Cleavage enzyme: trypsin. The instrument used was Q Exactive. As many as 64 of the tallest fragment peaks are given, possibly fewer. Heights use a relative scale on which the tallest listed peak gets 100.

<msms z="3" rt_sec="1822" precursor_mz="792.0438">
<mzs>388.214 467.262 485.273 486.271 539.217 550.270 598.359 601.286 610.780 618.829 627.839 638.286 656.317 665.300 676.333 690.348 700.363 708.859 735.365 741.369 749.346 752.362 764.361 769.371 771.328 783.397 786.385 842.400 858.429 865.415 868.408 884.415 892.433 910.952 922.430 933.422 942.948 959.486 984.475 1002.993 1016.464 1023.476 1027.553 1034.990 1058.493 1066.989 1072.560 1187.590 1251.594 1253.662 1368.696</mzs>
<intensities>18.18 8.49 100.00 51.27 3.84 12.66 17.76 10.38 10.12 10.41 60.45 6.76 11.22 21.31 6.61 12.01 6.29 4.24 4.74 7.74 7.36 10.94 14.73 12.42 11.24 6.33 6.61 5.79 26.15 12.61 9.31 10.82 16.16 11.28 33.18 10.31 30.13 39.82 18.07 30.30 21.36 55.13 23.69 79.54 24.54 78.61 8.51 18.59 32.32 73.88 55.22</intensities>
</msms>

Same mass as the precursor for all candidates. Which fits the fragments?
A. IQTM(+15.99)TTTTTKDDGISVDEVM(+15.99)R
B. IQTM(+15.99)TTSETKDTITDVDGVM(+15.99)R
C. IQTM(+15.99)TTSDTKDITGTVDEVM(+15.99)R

Candidate C.

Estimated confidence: secure, 99%
Peak annotations: {"y4": 550.270, "y5": 665.300, "y6": 764.361, "y7": 865.415, "y8": 922.430, "y9": 1023.476, "y11": 1251.594, "y12(2+)": 690.348, "y16(2+)": 892.433, "y17(2+)": 942.948, "y18(2+)": 1016.464, "y19(2+)": 1066.989, "b12(2+)": 676.333, "y4-CH4SO": 486.271, "y6-CH4SO": 700.363, "y8-CH4SO": 858.429, "y9-CH4SO": 959.486, "y10-CH4SO": 1072.560, "y11-CH4SO": 1187.590, "y17-CH4SO(2+)": 910.952, "y18-CH4SO(2+)": 984.475, "y19-CH4SO(2+)": 1034.990, "y19-NH3(2+)": 1058.493, "b11-H2O(2+)": 610.780}